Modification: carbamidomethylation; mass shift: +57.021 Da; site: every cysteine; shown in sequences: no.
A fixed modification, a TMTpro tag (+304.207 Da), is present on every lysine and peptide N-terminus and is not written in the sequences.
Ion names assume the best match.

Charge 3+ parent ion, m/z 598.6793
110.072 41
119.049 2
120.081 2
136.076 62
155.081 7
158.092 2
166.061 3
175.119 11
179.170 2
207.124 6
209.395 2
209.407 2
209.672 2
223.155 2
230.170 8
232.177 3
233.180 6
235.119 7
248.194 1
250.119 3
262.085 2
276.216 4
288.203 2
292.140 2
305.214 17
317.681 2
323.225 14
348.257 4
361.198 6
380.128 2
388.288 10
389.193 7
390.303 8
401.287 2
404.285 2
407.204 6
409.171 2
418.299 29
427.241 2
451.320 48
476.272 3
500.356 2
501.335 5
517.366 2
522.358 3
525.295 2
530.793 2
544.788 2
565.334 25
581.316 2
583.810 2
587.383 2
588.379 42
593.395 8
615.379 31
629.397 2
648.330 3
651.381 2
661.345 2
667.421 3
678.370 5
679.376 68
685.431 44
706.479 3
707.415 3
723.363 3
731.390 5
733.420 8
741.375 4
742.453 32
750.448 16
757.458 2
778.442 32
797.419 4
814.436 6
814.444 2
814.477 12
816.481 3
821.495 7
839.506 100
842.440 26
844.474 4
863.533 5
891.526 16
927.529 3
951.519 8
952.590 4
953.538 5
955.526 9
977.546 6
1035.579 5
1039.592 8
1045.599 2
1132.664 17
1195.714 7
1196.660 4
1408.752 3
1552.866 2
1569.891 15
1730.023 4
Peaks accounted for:
- y1, 451.32
- y2, 588.38
- y3, 685.43
- y4, 742.45
- y5, 839.51
- y6, 952.59
- b1, 418.30
- b2, 565.33
- b3, 679.38
- b4, 842.44
- b5, 955.53
- y3-H2O, 667.42
- b2-CH4SO, 501.34
- b3-CH4SO, 615.38
- b4-CH4SO, 778.44
- b5-CH4SO, 891.53
- b7-CH4SO, 1045.60
- a1, 390.30
- a3, 651.38
- a4, 814.44
- a5, 927.53
- internal PG, 155.08
- internal PH-CO, 207.12
- internal PH, 235.12
- internal M(+15.99)N, 262.09
- internal GPH, 292.14
- internal PGPH, 389.19
- imm(H), 110.07
- imm(Y), 136.08
- cleaved tag, 305.21
Top candidate: LM(+15.99)NYLPGPHK
Match confidence: confident
Source protein: Cytochrome P450 2J5-like (LOC103061770, A0A9F2R8E6) | Position in protein: 572-581 | Species: Python bivittatus | Neutral mass: 1793.016 Da

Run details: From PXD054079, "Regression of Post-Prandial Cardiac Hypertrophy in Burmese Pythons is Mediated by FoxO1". The sample was obtained from Python bivittatus. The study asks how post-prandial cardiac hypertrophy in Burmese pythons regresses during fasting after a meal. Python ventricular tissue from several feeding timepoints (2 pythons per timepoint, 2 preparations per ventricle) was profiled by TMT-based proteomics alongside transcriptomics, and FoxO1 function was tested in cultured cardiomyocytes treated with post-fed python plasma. Experimental condition: material: heart ventricle tissue; mixed: pooled feeding timepoints (TMT multiplex). The peptides come from proteins digested with trypsin. Data were collected on Q Exactive HF-X. Fragment m/z values are singly charged equivalents where a charge could be assigned, and as recorded otherwise.